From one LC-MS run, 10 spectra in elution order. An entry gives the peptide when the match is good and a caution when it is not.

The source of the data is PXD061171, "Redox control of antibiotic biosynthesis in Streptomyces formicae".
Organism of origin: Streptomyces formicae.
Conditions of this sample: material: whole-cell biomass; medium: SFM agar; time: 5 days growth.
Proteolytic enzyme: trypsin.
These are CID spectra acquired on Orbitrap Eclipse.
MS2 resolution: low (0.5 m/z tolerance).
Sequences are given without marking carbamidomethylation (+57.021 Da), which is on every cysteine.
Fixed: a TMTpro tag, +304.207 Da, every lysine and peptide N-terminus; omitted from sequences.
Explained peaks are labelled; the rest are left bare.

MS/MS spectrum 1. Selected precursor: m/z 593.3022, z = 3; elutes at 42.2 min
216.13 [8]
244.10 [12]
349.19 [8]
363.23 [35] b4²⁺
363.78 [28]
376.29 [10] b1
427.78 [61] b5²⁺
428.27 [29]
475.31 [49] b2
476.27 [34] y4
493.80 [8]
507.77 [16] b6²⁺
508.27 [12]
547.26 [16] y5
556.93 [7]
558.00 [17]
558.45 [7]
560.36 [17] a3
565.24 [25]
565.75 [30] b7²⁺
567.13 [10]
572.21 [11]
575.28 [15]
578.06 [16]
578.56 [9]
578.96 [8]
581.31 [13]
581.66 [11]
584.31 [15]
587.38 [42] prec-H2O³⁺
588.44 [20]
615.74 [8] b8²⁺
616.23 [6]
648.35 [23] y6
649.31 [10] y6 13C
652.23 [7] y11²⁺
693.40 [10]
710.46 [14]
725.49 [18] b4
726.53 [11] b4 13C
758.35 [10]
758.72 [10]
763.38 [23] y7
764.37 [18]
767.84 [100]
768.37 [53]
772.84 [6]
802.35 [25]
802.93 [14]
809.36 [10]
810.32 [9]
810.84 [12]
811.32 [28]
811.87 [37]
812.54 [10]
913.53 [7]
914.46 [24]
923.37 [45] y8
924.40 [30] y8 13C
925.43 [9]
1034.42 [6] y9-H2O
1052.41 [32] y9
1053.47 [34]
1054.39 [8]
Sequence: AVLHECDTATAER with an M+1 precursor
Confidence in the match: 0.99

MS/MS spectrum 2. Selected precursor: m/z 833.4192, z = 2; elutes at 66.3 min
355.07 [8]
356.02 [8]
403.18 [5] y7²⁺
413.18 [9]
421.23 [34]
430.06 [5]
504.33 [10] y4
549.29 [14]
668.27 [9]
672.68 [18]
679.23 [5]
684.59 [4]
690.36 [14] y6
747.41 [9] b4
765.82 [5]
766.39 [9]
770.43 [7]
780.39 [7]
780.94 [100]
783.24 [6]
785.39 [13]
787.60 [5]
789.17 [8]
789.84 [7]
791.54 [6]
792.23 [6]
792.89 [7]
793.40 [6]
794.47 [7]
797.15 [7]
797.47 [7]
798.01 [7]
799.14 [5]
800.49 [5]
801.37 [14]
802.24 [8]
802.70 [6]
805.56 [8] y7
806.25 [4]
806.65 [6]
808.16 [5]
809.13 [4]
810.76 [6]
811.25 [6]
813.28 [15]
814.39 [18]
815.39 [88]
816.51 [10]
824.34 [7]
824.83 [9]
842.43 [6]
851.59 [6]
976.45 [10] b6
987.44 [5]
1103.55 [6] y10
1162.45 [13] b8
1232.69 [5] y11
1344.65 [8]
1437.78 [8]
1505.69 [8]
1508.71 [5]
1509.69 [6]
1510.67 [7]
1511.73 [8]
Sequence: EELANDADVVMR
Confidence in the match: 0.35

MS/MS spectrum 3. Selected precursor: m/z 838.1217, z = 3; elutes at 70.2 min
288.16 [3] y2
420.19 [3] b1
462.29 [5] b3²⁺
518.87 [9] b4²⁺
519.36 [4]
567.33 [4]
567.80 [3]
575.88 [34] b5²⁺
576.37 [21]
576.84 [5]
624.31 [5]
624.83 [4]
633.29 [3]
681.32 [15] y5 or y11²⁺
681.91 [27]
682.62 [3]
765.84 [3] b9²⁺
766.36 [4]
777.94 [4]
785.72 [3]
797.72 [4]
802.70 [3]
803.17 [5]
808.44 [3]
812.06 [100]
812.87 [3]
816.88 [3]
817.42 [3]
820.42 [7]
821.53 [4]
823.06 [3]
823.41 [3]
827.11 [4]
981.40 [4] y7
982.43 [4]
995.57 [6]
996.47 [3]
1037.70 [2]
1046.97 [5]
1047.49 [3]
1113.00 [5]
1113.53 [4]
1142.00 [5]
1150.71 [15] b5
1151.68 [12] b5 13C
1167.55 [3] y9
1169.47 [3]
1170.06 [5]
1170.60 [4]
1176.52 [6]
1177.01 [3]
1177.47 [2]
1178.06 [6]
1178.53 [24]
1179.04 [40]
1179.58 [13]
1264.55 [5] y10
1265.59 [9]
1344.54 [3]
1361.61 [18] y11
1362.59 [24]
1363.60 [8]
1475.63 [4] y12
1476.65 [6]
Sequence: DKALNPPGEWNTYEIR with an M+1 precursor
Confidence in the match: 0.60
Alternatives: DKALNPPGEWN(deam)TYEIR (prob. 0.30); DKALN(deam)PPGEWNTYEIR (prob. 0.05)

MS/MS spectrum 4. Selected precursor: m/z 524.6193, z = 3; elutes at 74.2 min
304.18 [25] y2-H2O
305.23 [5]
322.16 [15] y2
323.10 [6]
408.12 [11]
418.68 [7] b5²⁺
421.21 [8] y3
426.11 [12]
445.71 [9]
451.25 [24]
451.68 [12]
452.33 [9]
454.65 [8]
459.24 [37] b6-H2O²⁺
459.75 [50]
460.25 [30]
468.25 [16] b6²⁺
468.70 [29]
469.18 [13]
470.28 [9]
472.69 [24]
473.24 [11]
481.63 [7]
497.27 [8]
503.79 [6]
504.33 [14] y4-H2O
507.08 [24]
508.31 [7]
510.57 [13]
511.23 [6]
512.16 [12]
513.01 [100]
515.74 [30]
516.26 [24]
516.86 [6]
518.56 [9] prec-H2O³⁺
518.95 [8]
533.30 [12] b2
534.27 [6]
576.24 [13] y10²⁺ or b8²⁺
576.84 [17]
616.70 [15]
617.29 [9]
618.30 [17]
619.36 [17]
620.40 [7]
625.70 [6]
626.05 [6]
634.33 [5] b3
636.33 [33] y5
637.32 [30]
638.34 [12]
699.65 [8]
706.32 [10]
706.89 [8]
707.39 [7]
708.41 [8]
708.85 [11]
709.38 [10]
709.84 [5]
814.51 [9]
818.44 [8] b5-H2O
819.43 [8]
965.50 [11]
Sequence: DLTDSVNTVFR with an M+1 precursor
Confidence in the match: 0.99

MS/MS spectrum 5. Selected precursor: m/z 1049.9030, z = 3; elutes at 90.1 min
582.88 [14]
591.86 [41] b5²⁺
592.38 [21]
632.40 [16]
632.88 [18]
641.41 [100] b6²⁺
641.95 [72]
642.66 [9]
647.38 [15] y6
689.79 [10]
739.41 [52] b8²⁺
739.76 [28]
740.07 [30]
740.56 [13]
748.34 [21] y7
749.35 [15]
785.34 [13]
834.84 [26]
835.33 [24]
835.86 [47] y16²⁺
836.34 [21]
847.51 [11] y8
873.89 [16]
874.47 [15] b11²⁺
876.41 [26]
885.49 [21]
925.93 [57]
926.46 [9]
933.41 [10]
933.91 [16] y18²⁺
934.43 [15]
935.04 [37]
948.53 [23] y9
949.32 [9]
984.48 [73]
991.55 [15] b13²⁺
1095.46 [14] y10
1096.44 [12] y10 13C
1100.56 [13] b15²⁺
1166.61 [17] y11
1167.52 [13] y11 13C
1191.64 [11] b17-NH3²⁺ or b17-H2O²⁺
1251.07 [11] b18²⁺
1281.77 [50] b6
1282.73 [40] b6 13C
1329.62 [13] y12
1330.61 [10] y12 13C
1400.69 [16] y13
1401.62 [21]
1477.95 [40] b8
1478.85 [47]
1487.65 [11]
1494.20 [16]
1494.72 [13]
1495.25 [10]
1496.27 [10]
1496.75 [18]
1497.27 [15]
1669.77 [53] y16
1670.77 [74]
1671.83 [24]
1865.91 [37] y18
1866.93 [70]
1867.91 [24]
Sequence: KGTWTVPVPGDAYAFTVTGPNGFR with an M+1 precursor
Confidence in the match: 0.99

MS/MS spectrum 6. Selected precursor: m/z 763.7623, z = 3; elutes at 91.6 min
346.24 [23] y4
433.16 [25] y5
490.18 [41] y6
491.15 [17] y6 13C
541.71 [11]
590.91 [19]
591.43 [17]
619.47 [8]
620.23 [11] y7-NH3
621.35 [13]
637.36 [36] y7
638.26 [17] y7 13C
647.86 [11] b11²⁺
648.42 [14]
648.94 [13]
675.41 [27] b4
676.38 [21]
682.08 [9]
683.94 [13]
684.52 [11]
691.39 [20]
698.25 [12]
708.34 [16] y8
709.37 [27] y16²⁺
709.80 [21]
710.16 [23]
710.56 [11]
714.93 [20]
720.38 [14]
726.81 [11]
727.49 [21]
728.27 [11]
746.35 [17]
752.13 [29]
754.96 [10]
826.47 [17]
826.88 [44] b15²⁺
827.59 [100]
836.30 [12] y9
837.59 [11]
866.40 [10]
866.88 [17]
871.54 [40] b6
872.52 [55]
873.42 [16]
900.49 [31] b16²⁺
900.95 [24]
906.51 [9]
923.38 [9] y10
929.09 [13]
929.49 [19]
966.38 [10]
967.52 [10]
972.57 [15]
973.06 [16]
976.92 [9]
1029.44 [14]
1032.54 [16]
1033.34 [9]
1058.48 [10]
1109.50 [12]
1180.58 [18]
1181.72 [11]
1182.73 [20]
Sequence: LSGLPVPLVGGASQAFGSGGGR with an M+1 precursor
Confidence in the match: 0.90

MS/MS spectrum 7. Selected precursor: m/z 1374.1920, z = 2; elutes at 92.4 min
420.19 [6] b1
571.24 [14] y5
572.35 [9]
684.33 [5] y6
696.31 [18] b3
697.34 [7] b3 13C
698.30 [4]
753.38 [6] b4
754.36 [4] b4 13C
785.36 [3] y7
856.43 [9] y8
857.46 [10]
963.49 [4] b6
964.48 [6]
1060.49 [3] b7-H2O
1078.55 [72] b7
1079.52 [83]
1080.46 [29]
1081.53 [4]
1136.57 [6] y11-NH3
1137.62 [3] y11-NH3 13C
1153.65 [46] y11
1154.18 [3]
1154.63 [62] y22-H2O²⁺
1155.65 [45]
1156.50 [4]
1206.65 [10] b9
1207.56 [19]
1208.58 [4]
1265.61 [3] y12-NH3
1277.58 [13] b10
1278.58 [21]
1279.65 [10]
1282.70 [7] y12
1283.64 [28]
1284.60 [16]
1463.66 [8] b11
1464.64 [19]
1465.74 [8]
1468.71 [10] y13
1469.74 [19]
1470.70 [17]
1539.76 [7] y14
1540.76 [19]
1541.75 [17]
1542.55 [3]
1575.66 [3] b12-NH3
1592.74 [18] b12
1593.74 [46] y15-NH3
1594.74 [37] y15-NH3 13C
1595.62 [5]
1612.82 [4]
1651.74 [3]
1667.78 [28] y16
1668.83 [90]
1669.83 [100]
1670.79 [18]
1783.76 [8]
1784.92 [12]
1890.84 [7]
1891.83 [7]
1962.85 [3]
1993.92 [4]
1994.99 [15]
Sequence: DFEGPLDGAAWEPAEATLPEVAR with an M+2 precursor
Confidence in the match: 0.99

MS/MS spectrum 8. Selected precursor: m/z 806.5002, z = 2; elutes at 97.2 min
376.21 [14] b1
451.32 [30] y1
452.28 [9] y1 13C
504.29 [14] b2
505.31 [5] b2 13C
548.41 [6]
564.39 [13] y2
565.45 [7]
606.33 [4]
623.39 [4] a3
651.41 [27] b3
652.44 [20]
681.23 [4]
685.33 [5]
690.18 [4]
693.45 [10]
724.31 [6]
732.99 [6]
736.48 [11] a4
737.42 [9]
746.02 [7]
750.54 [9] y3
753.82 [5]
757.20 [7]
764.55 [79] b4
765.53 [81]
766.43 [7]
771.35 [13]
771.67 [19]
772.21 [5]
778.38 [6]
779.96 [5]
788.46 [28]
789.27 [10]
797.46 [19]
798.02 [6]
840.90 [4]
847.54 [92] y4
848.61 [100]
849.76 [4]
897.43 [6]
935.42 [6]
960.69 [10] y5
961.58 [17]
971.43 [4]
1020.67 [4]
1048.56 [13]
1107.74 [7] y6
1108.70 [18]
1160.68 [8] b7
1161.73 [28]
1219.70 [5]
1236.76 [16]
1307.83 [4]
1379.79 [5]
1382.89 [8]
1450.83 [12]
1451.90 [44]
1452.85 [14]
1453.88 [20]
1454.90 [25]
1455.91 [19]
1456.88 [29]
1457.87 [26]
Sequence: AQFLPWLK with an M+1 precursor
Confidence in the match: 0.98

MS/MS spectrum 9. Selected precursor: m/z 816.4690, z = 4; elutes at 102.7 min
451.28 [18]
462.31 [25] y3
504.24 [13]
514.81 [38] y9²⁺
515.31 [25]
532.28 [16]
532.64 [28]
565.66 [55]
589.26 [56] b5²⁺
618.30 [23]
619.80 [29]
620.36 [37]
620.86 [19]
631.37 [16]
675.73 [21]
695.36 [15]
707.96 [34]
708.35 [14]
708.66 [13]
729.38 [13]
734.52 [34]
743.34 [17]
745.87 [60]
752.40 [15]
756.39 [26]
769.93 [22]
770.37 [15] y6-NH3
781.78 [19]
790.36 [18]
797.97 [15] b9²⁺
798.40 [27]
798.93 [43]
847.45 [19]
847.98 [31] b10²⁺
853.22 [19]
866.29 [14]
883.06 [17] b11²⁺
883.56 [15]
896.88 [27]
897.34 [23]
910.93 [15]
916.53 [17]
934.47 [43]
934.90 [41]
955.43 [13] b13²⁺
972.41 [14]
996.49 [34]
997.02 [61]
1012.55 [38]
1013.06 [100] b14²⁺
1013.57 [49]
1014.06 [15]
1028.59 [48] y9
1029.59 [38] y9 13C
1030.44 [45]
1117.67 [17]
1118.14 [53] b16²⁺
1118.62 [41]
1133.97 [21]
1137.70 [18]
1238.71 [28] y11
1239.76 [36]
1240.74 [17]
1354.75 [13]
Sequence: IKDNPFTLGVASGDPLPGSVLLWTR with an M+1 precursor
Confidence in the match: 0.85

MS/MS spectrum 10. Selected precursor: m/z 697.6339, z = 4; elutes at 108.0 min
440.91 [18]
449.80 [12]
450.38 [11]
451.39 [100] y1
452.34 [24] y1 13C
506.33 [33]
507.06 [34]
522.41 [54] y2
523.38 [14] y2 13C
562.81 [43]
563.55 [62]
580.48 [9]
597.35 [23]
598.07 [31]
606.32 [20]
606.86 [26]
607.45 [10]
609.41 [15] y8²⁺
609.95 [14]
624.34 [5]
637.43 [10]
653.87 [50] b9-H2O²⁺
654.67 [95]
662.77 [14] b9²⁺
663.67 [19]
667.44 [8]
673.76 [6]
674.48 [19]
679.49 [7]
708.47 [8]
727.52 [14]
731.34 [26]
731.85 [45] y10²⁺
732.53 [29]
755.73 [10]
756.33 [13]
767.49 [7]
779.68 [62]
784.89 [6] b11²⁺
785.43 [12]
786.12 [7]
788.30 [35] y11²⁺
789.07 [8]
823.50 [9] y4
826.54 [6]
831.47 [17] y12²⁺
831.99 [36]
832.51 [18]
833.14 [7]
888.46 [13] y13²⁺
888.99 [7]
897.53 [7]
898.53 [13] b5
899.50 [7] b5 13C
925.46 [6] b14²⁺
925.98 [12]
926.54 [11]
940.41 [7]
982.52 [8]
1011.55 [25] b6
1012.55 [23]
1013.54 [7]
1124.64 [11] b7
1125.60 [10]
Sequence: NFCTALISLDEPAILDWAK with an M+2 precursor
Confidence in the match: 0.99